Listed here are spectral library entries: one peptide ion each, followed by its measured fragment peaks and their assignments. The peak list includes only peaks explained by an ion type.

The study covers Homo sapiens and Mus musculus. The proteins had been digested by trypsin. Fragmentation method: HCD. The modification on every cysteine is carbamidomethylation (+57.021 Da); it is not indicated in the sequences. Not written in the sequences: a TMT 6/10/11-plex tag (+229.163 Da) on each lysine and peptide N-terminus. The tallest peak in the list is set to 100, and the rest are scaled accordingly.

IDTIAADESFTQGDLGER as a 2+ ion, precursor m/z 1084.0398
(175.118,42.7) <y1>
(230.169,100.0) <cleaved tag>
(315.259,37.8) <a1>
(343.254,38.2) <b1>
(458.280,90.6) <b2>
(474.266,94.2) <y4>
(559.327,63.7) <b3>
(672.411,27.4) <b4>
(743.449,25.2) <b5>
(814.487,14.0) <b6>
(929.515,18.4) <b7>
(1075.528,17.6) <prec-NH3 2+>
(1109.529,14.7) <y10>
(1110.530,17.4) <y10 13C>
(1238.559,24.4) <y11>
(1239.563,35.5) <y11 13C>
Chance of being right: 99%

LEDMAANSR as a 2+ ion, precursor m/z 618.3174
(158.092,7.7) <y1-NH3>
(175.118,56.2) <y1>
(230.170,100.0) <cleaved tag>
(245.124,9.6) <y2-NH3>
(315.255,7.3) <a1>
(343.252,13.0) <b1>
(472.296,6.4) <b2>
(609.315,13.4) <prec-H2O 2+>
(649.309,33.5) <y6>
(718.363,19.9) <b4>
(764.334,8.4) <y7>
(789.399,21.1) <b5>
(860.437,14.1) <b6>
(893.378,10.3) <y8>
(974.480,5.9) <b7>
Chance of being right: 99%

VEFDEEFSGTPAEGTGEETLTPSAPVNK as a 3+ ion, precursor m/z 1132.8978
(120.080,4.8) <imm(F)>
(141.102,5.3) <int(PA-CO)>
(167.081,6.3) <int(PS-H2O)>
(169.097,10.6) <int(PA)>
(185.091,4.2) <int(PS)>
(187.071,10.4) <int(EG)>
(215.140,3.9) <int(TL)>
(230.169,36.1) <cleaved tag>
(259.093,3.8) <int(EE)>
(298.139,10.5) <int(PAE)>
(301.242,4.4) <a1>
(316.116,4.0) <int(GEE)>
(329.239,9.7) <b1>
(343.723,8.6) <y4 2+>
(355.161,6.3) <int(PAEG)>
(376.275,22.3) <y1>
(417.162,4.6) <int(TGEE)>
(458.279,17.9) <b2>
(471.286,5.5) <y7 2+>
(490.318,32.2) <y2>
(589.386,9.1) <y3>
(605.350,6.6) <b3>
(686.438,91.8) <y4>
(702.369,3.9) <b4-H2O>
(720.374,34.4) <b4>
(757.474,18.6) <y5>
(821.418,4.7) <a5>
(844.508,16.0) <y6>
(849.415,18.4) <b5>
(941.559,100.0) <y7>
(950.458,6.2) <a6>
(978.459,39.3) <b6>
(1042.604,31.0) <y8>
(1097.532,7.0) <a7>
(1125.524,26.3) <b7>
(1155.703,7.0) <y9>
(1194.558,5.1) <b8-H2O>
(1212.561,14.5) <b8>
(1251.572,5.3) <b9-H2O>
(1269.584,13.6) <b9>
(1342.633,14.2) <a10>
(1352.611,11.4) <b10-H2O>
(1370.624,26.2) <b10>
(1538.712,6.0) <b12>
Chance of being right: 99%

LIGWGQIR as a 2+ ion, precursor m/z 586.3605
(158.092,8.9) <y1-NH3>
(159.091,9.8) <imm(W)>
(175.119,53.0) <y1>
(186.087,7.2) <int(GQ)>
(230.170,100.0) <cleaved tag>
(244.109,5.1) <int(GW)>
(271.176,17.4) <y2-NH3>
(288.202,4.7) <y2>
(315.259,35.7) <a1>
(343.254,63.2) <b1>
(372.165,3.8) <int(WGQ)>
(428.342,6.4) <a2>
(456.257,7.8) <y4-NH3>
(456.337,33.2) <b2>
(513.358,28.1) <b3>
(577.352,5.7) <prec-H2O 2+>
(577.844,4.5) <prec-NH3 2+>
(659.359,5.8) <y5>
(671.443,15.2) <a4>
(699.434,24.4) <b4>
(716.381,38.3) <y6>
(756.458,30.8) <b5>
(812.445,3.5) <y7-NH3>
(829.462,48.1) <y7>
(856.516,10.1) <a6>
(884.513,50.9) <b6>
Chance of being right: 99%

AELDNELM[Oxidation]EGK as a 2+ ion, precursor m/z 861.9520
(230.170,46.2) <cleaved tag>
(273.213,9.1) <a1>
(301.207,13.9) <b1>
(376.276,11.9) <y1>
(402.254,7.6) <a2>
(430.250,26.4) <b2>
(433.298,22.5) <y2>
(515.339,4.9) <a3>
(543.333,9.3) <b3>
(562.341,11.8) <y3>
(645.377,15.3) <y4-CH4SO>
(658.361,34.1) <b4>
(744.412,3.6) <a5>
(772.403,10.2) <b5>
(829.953,100.0) <prec-CH4SO 2+>
(873.449,10.5) <a6>
(887.500,3.9) <y6-CH4SO>
(901.448,20.1) <b6>
(986.531,6.8) <a7>
(1001.544,10.9) <y7-CH4SO>
(1014.527,11.6) <b7>
(1065.550,2.6) <y7>
(1097.564,4.2) <b8-CH4SO>
(1116.575,6.3) <y8-CH4SO>
(1180.582,2.2) <y8>
(1226.603,6.3) <b9-CH4SO>
(1229.660,5.4) <y9-CH4SO>
Chance of being right: 99%

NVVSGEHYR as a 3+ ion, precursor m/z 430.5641
(110.071,22.1) <imm(H)>
(136.076,3.7) <imm(Y)>
(158.092,5.8) <y1-NH3>
(175.119,29.5) <y1>
(230.170,29.6) <cleaved tag>
(238.124,13.0) <y3 2+>
(249.098,4.3) <int(EH-H2O)>
(267.109,3.3) <int(EH)>
(273.135,3.5) <int(HY-CO)>
(293.640,3.4) <y4-H2O 2+>
(301.129,6.3) <int(HY)>
(306.119,2.3) <int(GEH-H2O)>
(316.218,9.8) <a1>
(321.156,4.3) <y2-NH3>
(324.130,5.4) <int(GEH)>
(331.155,3.1) <y5 2+>
(338.182,19.7) <y2>
(344.213,100.0) <b1>
(374.671,2.5) <y6 2+>
(411.162,8.8) <int(SGEH)>
(415.286,41.9) <a2>
(443.281,86.0) <b2>
(458.214,6.2) <y3-NH3>
(475.241,22.8) <y3>
(542.350,10.7) <b3>
(604.280,3.1) <y4>
(629.378,3.4) <b4>
(661.304,14.2) <y5>
(686.400,6.1) <b5>
(730.323,3.3) <y6-H2O>
(731.310,5.8) <y6-NH3>
(748.335,36.6) <y6>
(815.441,2.9) <b6>
(847.400,3.3) <y7>
Chance of being right: 99%